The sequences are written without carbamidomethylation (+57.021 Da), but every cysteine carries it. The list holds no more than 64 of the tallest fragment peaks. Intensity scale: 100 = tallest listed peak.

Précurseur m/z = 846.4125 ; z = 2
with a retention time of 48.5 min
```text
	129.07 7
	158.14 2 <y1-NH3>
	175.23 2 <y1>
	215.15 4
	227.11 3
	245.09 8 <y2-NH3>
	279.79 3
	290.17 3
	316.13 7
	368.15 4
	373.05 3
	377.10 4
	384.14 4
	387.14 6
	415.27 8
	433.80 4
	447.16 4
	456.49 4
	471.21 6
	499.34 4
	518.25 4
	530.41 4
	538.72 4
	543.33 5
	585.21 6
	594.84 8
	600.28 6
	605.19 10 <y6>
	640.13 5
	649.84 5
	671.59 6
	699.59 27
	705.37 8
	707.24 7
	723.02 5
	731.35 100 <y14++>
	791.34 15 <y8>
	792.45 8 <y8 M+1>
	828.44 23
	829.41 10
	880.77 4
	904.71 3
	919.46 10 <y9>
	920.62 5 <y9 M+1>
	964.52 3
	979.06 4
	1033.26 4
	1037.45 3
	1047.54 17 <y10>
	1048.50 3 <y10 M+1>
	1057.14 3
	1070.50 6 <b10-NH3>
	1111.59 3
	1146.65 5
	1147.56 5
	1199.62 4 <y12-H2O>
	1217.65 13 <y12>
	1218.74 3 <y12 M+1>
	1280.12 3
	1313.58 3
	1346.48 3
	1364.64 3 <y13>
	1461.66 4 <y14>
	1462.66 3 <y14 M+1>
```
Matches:
1. MVPM(+15.99)AVQQSVSAANSR - secure
PTMs: oxidation on M4
Calculated mass: 1690.8131 Da
Precursor mass error: -1.6 ppm
Organism: Danio rerio
Neutral mass: 1690.810 Da
Order not fixed by the main ion series: M1-V2, A5-V6, S9-V10, S11-S15

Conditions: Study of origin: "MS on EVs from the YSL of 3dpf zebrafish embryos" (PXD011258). Taxon: Danio rerio. The peptides result from digestion with trypsin. MS2 spectra: HCD, acquired on LTQ Orbitrap. Fragment m/z values are accurate only to about 0.5.